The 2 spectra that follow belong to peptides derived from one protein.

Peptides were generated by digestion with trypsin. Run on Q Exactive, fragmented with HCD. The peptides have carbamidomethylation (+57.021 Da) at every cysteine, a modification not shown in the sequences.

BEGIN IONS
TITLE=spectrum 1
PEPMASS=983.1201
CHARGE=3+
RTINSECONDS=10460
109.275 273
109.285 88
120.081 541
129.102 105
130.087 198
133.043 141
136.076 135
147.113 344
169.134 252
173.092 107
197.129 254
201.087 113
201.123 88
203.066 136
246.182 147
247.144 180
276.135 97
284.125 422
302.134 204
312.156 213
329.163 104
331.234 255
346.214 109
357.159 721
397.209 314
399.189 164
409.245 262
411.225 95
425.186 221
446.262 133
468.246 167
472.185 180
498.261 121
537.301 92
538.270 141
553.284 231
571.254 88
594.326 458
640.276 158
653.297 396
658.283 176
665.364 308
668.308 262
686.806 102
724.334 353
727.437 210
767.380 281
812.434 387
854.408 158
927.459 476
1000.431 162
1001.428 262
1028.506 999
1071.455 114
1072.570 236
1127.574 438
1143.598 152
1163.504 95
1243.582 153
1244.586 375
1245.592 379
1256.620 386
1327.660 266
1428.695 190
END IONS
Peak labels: 147.113 = y1, 246.182 = y2, 409.245 = y3, 537.301 = y4, 594.326 = y5, 665.364 = y6, 812.434 = y7, 927.459 = y8, 1028.506 = y9, 1127.574 = y10, 1256.620 = y11, 1327.660 = y12, 1428.695 = y13, 203.066 = b2, 302.134 = b3, 399.189 = b4, 498.261 = b5, 658.283 = b6, 854.408 = b8, 129.102 = y1-H2O, 130.087 = y1-NH3, 284.125 = b3-H2O, 640.276 = b6-H2O, 169.134 = internal VP-CO, 173.092 = internal TA, 197.129 = internal VP, 201.087 = internal AE, 201.123 = internal VT, 276.135 = internal FAG, 312.156 = internal PVD, 357.159 = internal PVC, 411.225 = internal PVDV, 472.185 = internal CPVD, 553.284 = internal PVCPV, 668.308 = internal PVCPVD, 120.081 = immonium F, 133.043 = immonium C(cam), 136.076 = immonium Y
Plausible peptides:
- DSVPVCPVDVSGCFTAEVTDFAGQYVK 0.99

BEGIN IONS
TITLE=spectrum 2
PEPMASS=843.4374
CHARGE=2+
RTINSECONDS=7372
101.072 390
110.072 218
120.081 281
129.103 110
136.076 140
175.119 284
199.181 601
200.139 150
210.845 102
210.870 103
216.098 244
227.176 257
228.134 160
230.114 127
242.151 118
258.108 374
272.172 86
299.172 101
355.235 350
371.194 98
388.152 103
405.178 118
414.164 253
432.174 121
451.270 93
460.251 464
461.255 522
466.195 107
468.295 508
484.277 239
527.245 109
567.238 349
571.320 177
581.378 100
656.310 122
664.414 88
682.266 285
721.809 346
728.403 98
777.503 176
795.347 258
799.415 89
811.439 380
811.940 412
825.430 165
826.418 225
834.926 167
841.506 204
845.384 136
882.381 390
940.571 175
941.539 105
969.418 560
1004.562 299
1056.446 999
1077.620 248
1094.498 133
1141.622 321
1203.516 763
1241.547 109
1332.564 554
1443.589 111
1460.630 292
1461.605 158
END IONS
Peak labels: 175.119 = y1, 468.295 = y4, 581.378 = y5, 841.506 = y7, 1004.562 = y8, 1141.622 = y9, 571.320 = y9^2+, 216.098 = b2, 432.174 = b4, 845.384 = b7, 451.270 = y4-NH3, 664.414 = y6-CH4SO, 777.503 = y7-CH4SO, 940.571 = y8-CH4SO, 1077.620 = y9-CH4SO, 414.164 = b4-H2O, 527.245 = b5-H2O, 811.439 = prec-CH4SO^2+, 834.926 = prec-NH3^2+, 110.072 = immonium H, 136.076 = immonium Y, 811.940 = prec-CH4SO^2+ isotope
Plausible peptides:
- NTESIHYLM[Oxidation]LPPVR 0.99
Probable co-eluting peptide: LIQEFSSSLDTCMR [z=2] - 227.176 = b2, 355.235 = b3, 466.195 = y3, 484.277 = b4, 567.238 = y4, 682.266 = y5, 795.347 = y6, 882.381 = y7, 969.418 = y8, 1056.446 = y9, 1203.516 = y10, 1332.564 = y11

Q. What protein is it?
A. Isoleucine--tRNA ligase, cytoplasmic (IARS, A0A8V1AAK5, Gallus gallus).

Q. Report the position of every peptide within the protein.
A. DSVPVCPVDVSGCFTAEVTDFAGQYVK (361-387), NTESIHYLMLPPVR (814-827).

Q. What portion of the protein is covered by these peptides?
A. 41 of 1281 residues covered (3%).